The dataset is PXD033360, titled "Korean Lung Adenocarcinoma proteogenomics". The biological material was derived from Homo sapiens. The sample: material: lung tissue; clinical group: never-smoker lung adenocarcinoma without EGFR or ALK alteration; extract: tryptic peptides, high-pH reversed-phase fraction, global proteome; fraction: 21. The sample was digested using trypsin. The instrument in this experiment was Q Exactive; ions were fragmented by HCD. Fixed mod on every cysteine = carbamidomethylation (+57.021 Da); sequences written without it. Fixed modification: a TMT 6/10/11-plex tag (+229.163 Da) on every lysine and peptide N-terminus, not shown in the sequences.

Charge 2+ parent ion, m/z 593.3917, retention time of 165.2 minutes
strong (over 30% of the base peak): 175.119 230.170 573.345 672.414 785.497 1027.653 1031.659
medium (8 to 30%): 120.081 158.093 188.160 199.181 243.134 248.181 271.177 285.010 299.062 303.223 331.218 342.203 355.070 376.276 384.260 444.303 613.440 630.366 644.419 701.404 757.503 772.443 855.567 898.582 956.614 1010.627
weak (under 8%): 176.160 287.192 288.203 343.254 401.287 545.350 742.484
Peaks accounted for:
y1-NH3 158.093
y1 175.119
intact tag 230.170
internal LE 243.134
y2-NH3 271.177
y2 288.203
a1 303.223
b1 331.218
internal LEV 342.203
y3-NH3 384.260
y3 401.287
b2 444.303
a3 545.350
b3 573.345
y5 613.440
a4 644.419
b4 672.414
y6 742.484
a5 757.503
b5 785.497
y7 855.567
b6 898.582
Peptide: TLEVLLLR, probability 0.99
Elemental formula: C52[13C]4H101N12[15N]O14; Mass error: -0.6 ppm; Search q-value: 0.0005; Source protein: E3 ubiquitin-protein ligase RNF31 (RNF31, Q96EP0); Residues whose order the peaks leave open: none